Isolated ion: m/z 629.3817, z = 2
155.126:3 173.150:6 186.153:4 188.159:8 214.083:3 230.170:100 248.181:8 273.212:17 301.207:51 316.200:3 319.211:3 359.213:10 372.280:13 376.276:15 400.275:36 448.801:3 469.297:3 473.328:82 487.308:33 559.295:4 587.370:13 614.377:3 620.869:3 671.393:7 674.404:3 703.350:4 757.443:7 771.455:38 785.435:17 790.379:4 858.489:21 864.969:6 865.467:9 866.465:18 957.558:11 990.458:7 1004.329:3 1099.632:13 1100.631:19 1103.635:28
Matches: {"[+229.1629]-AVSPSNPK[+229.1629]": 0.99}
Mods: a TMT 6/10/11-plex tag on the N-terminus and a TMT 6/10/11-plex tag on K8; Formula: C50[13C]8H98N12[15N]2O16; Monoisotopic mass: 1256.7494 Da; Precursor error: -0.5 ppm; Backbone bonds with an ion: 7 of 7; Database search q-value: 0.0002; From protein: Ensconsin (MAP7, Q14244)
Peak labels: 376.276: y(1), 473.328: y(2), 587.370: y(3), 674.404: y(4), 771.455: y(5), 858.489: y(6), 957.558: y(7), 301.207: b(1), 400.275: b(2), 487.308: b(3), 671.393: b(5), 785.435: b(6), 469.297: b(3)-18, 865.467: b(7)-17, 273.212: a(1), 372.280: a(2), 757.443: a(6), 620.869: p-17^2, 230.170: tag ion
Looks chimeric with: [+229.1629]-EAEGSSAEYK[+229.1629]K[+229.1629] [z=3] - 559.295: b(3), 703.350: b(5), 790.379: b(6), 990.458: b(8)

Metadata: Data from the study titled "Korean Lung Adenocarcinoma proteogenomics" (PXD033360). Organism: Homo sapiens. Conditions of this sample: material: lung tissue; clinical group: never-smoker lung adenocarcinoma without EGFR or ALK alteration; extract: tryptic peptides, high-pH reversed-phase fraction, global proteome; fraction: 3. Digested with trypsin. Mass spectrometer Q Exactive, fragmentation HCD.